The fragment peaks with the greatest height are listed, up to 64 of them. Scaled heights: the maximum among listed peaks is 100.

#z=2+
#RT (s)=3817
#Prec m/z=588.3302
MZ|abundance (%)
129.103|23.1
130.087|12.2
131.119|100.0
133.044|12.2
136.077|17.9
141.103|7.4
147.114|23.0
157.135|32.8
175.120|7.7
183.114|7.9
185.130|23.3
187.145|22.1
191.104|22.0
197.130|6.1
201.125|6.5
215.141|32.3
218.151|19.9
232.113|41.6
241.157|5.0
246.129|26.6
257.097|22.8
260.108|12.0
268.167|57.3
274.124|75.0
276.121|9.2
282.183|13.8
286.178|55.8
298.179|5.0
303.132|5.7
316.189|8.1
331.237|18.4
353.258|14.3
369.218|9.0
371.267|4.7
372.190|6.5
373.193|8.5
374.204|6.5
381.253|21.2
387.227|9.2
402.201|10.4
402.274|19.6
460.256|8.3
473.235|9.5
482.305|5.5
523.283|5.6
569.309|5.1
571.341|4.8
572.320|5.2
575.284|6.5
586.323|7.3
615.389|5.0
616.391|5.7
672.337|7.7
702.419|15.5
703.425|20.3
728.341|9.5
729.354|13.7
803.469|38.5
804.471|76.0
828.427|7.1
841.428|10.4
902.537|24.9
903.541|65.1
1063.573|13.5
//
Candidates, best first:
  LC(cam)VTSNVALAK - 0.99
Modifications: carbamidomethylation on C2
Formula: C50H90N14O16S
Precursor error: +6.7 ppm
Cleavages seen: 8 of 10
Species: Bombyx mori
Residues the ladder does not order: L1-C2, N6-V7
Peaks accounted for: 129.103 -> y1-H2O; 130.087 -> y1-NH3; 133.044 -> imm. C(cam); 147.114 -> y1; 201.125 -> y2-NH3; 218.151 -> y2; 246.129 -> a2; 274.124 -> b2; 303.132 -> int(TSN); 331.237 -> y3; 372.190 -> int(SNVA); 373.193 -> b3; 402.201 -> int(VTSN); 402.274 -> y4; 615.389 -> y6; 702.419 -> y7; 803.469 -> y8; 902.537 -> y9

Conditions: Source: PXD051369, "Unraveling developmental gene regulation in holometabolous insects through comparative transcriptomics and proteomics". Taxon: Bombyx mori. Sample details: material: whole animal; time: egg, freshly laid (white); stage: egg. The proteins had been digested by trypsin. Instrument: Orbitrap Exploris 480, HCD.